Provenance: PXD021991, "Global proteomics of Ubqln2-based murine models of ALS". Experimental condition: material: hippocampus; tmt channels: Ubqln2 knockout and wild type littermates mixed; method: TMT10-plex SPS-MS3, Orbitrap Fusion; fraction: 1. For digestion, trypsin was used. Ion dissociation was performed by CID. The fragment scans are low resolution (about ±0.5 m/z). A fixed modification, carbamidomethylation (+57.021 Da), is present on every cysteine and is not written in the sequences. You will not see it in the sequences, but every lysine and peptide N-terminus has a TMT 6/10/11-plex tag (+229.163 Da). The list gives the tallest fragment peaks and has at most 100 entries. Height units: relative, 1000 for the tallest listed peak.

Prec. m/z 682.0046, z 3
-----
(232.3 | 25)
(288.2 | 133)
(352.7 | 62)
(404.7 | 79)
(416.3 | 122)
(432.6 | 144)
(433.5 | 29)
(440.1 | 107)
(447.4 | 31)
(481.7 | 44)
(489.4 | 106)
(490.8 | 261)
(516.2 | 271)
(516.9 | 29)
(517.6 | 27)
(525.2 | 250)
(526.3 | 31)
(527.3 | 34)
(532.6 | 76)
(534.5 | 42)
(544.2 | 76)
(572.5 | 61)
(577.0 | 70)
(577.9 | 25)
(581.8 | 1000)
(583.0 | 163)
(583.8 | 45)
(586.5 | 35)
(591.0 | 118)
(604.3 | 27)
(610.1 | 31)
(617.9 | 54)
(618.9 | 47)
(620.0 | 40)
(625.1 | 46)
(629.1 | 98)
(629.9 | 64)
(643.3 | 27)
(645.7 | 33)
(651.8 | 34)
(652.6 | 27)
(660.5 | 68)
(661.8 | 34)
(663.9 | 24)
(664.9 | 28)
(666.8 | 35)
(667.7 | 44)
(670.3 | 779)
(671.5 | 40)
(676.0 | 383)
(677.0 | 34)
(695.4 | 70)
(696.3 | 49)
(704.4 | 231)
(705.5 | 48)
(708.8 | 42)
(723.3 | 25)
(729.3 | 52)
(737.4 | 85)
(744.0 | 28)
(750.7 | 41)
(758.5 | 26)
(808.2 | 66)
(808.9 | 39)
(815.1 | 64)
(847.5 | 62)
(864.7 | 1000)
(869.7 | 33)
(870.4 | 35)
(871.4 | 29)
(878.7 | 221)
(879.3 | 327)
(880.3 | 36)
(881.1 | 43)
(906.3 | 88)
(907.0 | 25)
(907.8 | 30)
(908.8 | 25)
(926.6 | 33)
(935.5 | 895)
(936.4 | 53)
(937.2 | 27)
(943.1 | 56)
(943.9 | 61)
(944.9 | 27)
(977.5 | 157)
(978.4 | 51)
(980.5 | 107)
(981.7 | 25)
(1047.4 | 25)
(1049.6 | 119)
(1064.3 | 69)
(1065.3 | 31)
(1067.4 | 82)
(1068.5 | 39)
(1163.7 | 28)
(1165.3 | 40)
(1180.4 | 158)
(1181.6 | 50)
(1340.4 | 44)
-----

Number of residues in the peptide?
15 amino acid residues.

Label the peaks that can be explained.
b(9)-H2O++ 581.8
b(14)++ 935.5
b(13)++ 879.3
b(7)++ 490.8
b(8)-H2O++ 525.2
y(5)+ 704.4
y(7)+ 977.5
y(6)++ 432.6
y(2)+ 288.2
y(3)+ 416.3
b(8)-H2O+ 1049.6
b(9)++ 591.0
b(7)+ 980.5
y(7)++ 489.4
b(8)+ 1067.4
b(4)+ 695.4
y(7)+ isotope 978.4
y(5)+ isotope 705.5
b(8)+ isotope 1068.5
y(4)-NH3+ 527.3
b(7)+ isotope 981.7

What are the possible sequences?
TGCFIATSICCQQLR (confident)